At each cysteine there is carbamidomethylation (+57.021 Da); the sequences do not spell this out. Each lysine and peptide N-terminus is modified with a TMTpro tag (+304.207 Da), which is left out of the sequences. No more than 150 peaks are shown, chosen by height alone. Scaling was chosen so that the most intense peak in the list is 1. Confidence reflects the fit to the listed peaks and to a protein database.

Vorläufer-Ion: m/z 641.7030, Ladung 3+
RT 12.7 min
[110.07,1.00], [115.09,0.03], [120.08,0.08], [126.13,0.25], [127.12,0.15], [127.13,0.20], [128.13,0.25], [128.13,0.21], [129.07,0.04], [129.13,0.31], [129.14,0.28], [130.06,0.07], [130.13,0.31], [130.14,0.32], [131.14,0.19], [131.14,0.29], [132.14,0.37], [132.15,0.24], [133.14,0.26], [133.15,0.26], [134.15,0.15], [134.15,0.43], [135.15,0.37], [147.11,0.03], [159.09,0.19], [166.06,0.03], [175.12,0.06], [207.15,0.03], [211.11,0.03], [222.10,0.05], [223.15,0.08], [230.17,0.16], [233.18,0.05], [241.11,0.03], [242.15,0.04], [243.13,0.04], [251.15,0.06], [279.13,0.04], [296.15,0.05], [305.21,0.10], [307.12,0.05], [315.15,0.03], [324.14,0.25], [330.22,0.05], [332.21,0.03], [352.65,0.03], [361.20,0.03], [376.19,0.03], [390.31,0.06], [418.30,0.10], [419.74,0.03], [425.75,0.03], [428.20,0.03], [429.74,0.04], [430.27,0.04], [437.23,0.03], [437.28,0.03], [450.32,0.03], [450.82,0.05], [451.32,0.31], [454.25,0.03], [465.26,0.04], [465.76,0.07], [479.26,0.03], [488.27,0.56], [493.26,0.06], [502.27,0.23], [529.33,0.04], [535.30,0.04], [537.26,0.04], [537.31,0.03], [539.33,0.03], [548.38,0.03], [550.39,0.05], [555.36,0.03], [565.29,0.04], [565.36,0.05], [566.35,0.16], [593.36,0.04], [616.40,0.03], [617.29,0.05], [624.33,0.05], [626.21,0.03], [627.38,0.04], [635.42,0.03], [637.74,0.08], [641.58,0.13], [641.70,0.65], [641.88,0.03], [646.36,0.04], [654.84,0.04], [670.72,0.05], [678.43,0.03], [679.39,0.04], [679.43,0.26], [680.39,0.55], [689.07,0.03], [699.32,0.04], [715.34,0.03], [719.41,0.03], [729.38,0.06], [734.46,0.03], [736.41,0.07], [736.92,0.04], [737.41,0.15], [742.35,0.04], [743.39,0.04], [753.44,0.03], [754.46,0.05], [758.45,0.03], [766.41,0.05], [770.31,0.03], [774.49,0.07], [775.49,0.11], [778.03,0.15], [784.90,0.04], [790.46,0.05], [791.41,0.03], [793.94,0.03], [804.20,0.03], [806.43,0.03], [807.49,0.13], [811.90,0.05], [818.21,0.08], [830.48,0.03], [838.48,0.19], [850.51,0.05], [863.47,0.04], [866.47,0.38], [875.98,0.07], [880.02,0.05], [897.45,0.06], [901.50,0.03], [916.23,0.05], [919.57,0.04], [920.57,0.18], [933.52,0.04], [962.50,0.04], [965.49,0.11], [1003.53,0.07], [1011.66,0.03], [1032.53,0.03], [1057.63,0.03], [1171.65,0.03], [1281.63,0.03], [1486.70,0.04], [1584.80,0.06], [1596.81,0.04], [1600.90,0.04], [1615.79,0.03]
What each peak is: 451.32 (y1 +K); 566.35 (y2 +D); 679.43 (y3 +L); 807.49 (y4 +Q); 920.57 (y5 +I); 1057.63 (y6 +H); 529.33 (y6++); 418.30 (b1 +L); 565.36 (b2 +F); 680.39 (b3 +D); 866.47 (b4 +W); 1003.53 (b5 +H); 502.27 (b5++); 679.39 (b8++ +IQL); 790.46 (y4-NH3); 493.26 (b5-H2O++); 838.48 (a4); 641.70 (precursor+++); 223.15 (internal HI-CO); 242.15 (internal IQ); 251.15 (internal HI); 296.15 (internal WH-CO); 324.14 (internal WH); 110.07 (Imm-H); 120.08 (Imm-F); 159.09 (Imm-W); 126.13 (tag reporter); 127.12 (tag reporter); 127.13 (tag reporter); 128.13 (tag reporter); 128.13 (tag reporter); 129.13 (tag reporter); 129.14 (tag reporter); 130.13 (tag reporter); 130.14 (tag reporter); 131.14 (tag reporter); 131.14 (tag reporter); 132.14 (tag reporter); 132.15 (tag reporter); 133.14 (tag reporter); 133.15 (tag reporter); 134.15 (tag reporter); 134.15 (tag reporter); 135.15 (tag reporter)
Best candidate: LFDWHIQLDK - confident, 99%
Precursor mass error: -2.0 ppm
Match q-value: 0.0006
Protein: Nesprin-1 (SYNE1, Q8NF91)
Location: 396-405
Species: Homo sapiens
Measured neutral mass: 1922.087 Da
Order not fixed by the main ion series: none

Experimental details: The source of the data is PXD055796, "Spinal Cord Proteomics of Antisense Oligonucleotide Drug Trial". Sample: Homo sapiens. The sample: run type: fraction series; material: spinal cord tissue; extract: high-pH reversed-phase peptide fraction; fraction: 25. Protein cleavage by trypsin. Mass spectrometer Orbitrap Astral, fragmentation HCD.